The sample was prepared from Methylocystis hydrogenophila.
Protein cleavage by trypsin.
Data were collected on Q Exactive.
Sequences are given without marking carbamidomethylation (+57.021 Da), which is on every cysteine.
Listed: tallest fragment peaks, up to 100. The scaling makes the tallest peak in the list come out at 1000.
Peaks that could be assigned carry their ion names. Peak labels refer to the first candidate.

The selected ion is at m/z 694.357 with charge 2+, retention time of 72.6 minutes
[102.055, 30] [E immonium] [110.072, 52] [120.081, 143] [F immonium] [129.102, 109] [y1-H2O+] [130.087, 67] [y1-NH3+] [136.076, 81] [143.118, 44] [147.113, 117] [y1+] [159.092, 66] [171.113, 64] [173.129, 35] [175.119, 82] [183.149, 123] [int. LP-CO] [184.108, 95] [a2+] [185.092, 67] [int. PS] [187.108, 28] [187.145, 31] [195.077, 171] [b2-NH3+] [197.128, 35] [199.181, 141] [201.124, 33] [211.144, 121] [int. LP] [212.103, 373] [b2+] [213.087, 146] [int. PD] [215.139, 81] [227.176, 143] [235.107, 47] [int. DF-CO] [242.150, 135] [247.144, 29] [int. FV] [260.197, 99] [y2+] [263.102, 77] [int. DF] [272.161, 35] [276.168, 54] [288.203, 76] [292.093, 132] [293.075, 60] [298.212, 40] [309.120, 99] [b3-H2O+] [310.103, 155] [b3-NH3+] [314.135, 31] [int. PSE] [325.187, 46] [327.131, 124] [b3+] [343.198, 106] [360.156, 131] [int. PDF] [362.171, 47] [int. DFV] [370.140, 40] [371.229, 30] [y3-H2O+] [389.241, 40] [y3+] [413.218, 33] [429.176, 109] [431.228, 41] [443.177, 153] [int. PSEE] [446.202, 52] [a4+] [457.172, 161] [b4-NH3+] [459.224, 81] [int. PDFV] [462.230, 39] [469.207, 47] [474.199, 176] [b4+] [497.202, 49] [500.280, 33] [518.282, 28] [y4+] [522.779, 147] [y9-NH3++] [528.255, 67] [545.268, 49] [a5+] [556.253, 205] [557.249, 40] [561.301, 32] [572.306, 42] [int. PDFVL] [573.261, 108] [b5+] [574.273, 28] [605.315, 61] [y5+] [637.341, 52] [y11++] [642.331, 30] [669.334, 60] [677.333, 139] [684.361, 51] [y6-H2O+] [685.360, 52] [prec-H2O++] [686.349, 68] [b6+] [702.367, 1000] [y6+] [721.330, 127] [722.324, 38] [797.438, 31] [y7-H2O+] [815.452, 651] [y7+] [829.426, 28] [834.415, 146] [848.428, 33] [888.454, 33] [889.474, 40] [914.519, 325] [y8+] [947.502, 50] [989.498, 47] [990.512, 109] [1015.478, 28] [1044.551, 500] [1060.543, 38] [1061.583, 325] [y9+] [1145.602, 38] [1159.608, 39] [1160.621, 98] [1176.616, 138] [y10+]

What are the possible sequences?
NPDFVLPSEEIK
Confidence: 99%
Apparently also in the isolation window: AGLTPIICVGETR [z=2] - y1+ 175.119, b3+ 242.150, y2+ 276.168, b4+ 343.198, y4+ 462.230, y5+ 561.301, y6+ 721.330, y7+ 834.415, y8+ 947.502, y9+ 1044.551, y10+ 1145.602